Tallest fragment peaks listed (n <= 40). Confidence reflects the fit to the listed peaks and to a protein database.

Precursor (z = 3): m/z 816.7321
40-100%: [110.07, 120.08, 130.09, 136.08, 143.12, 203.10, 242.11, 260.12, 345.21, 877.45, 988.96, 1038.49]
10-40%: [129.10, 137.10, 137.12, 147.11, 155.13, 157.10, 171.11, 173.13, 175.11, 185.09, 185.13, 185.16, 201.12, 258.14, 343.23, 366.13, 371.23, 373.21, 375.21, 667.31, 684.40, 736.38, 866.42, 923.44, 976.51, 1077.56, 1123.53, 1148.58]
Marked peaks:
667.31  y6
877.45  y8 +PI
976.51  y9 +V
1077.56  y10 +T
736.38  y14^2+
923.44  y18^2+
988.96  y19^2+ +M
1038.49  y20^2+ +V
203.10  b2 +TT
260.12  b3 +G
373.21  b4 +I
1123.53  b22^2+
185.09  b2-H2O
242.11  b3-H2O
175.11  a2
129.10  internal GV-CO
143.12  internal GI-CO
157.10  internal GV
171.11  internal GI
258.14  internal GVT
110.07  imm H
136.08  imm Y
Call: TTGIVMDSGDGVTHTVPIYEGN(+0.98)AL
Conf.: 85%
Close rivals: TTGIVMDSGDGVTHTVPIYEGNAL isolated at M+1 (confidence 5%)
Chemical formula: C105H166N26O39S; Explained intensity: 63%; Neutral mass: 2447.174 Da; Order not shown by the fragments: D7-D10, G11-H14, P17-I18, Y19-N22, A23-L24

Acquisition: Taxonomy: Homo sapiens. Fragmentation mode: HCD.